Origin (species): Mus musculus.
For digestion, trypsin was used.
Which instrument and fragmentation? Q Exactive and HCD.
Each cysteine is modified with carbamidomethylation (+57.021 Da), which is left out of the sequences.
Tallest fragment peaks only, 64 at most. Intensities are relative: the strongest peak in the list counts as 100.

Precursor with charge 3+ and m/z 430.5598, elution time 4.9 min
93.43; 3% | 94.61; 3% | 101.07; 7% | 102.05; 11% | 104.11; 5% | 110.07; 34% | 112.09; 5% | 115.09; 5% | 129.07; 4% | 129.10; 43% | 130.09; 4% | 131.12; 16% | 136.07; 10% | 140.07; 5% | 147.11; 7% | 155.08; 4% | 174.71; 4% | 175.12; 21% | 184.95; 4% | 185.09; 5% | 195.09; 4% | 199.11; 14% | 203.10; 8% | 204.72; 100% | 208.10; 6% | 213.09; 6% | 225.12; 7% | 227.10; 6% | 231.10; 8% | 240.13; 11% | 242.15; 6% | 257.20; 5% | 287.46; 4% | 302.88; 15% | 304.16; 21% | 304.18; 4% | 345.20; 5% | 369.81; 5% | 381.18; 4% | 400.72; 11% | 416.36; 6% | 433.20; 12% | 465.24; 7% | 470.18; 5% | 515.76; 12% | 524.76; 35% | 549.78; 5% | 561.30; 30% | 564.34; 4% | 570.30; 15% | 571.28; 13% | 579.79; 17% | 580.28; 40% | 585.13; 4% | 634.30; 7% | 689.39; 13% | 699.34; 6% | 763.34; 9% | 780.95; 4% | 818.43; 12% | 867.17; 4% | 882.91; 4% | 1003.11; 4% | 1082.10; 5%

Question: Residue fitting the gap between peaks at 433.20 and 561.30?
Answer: Peak-to-peak difference 128.10; matches lysine (K), residue mass 128.09.

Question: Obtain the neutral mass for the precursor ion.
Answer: First m/z − 1.00728, then × 3: 1288.658 Da.

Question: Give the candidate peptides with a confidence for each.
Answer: LQTEEKKEER
Match probability: 99%

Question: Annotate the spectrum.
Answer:
101.07,imm Q
102.05,imm E
112.09,imm R-NH3
175.12,y1
225.12,b2-NH3
242.15,b2
304.16,y2
345.20,y5++
400.72,y6-H2O++
433.20,y3
465.24,y7-H2O++
515.76,y8-H2O++
524.76,y8++
561.30,y4
579.79,y9-H2O++
580.28,y9-NH3++
689.39,y5
818.43,y6

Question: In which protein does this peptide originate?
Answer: Titin (Ttn, A2ASS6), residues 33745 to 33754.

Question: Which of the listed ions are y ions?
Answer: y1, y2, y3, y4, y5, y6 and y8.

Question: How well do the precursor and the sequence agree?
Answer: The theoretical value, m/z 430.5614, yields a relative error of -3.7 ppm.